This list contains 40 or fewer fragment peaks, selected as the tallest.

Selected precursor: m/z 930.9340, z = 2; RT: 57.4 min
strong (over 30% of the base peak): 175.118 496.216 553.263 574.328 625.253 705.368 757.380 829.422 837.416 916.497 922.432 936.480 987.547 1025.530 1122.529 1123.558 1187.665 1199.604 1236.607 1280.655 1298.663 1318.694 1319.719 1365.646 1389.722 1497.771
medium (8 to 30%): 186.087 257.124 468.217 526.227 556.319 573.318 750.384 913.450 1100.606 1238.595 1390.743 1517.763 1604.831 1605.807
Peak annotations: {"175.118": "y1", "468.217": "a5", "496.216": "b5", "625.253": "b6", "750.384": "y6", "837.416": "y7", "936.480": "y8", "1236.607": "y10", "1365.646": "y11"}
Best match: GSVDHENWVSNYNALR - 90%
Chemical formula: C80H117N25O27
Error: -0.9 ppm
Bonds covered: 6 of 15
Source protein: Soluble calcium-activated nucleotidase 1 (CANT1, Q8WVQ1)
Protein positions: 255-270
Organism: Homo sapiens
Residues whose order the peaks leave open: G1-H5, N7-W8, N11-L15

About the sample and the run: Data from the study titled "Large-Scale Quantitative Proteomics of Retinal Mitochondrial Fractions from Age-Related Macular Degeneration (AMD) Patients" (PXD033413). The sample derives from Homo sapiens. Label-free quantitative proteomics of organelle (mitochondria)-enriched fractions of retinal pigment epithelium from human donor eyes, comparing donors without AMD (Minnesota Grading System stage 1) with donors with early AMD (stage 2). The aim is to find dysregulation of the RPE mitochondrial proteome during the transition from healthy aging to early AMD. Conditions of this sample: material: retinal pigment epithelium, organelle-enriched fraction; clinical group: no AMD (Minnesota Grading System stage 1). Cleaved with trypsin. The mass spectrometer was Orbitrap Fusion Lumos.